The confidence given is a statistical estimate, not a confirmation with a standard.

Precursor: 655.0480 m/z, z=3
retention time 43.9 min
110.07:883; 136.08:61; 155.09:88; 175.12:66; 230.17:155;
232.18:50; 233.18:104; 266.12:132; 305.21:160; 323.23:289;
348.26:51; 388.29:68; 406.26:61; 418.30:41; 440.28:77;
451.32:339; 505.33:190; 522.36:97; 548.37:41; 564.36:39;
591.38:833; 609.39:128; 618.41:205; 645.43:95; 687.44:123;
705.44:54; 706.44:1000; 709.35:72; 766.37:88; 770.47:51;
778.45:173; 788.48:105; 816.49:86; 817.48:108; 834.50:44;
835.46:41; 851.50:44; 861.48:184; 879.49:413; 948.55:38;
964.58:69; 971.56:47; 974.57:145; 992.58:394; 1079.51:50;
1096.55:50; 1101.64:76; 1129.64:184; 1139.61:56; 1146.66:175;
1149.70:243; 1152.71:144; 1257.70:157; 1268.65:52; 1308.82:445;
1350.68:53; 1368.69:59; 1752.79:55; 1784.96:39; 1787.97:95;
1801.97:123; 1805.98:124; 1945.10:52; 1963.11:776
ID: (+304.21)-TVIC(+57.02)TIHQPSAK(+304.21) [99%]
Mods: a TMTpro tag on the N-terminus, carbamidomethylation on C4 and a TMTpro tag on K12; Formula: C74[13C]14H149N19[15N]4O24S; Theoretical neutral mass: 1962.1218 Da; Error: +0.2 ppm; Explained intensity: 58%; Bond coverage: 11 of 11; From protein: ATP-binding cassette subfamily G member 4 (Abcg4, D3ZCM3); Location: 252-263; Neutral mass: 1962.122 Da; Order taken from the database: none
Fragment ions: 110.07 (imm(H)); 266.12 (internal-HQ); 305.21 (whole tag); 406.26 (b1); 451.32 (y1); 505.33 (b2); 522.36 (y2); 591.38 (y3-H2O); 609.39 (y3); 618.41 (b3); 706.44 (y4); 778.45 (b4); 816.49 (y5-H2O); 817.48 (y5-NH3); 834.50 (y5); 851.50 (a5); 861.48 (b5-H2O); 879.49 (b5); 964.58 (a6); 971.56 (y6); 974.57 (b6-H2O); 992.58 (b6); 1101.64 (a7); 1129.64 (b7); 1257.70 (b8)

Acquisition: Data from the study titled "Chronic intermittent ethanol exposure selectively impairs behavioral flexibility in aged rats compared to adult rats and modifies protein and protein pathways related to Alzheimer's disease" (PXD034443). The biological source of the sample is Rattus norvegicus. Conditions of this sample: material: hippocampus; time: aged (70 weeks old at start); tmt mix: ethanol gavage and water gavage rats; fraction: 12. Digestion was done with trypsin. The instrument was Q Exactive HF.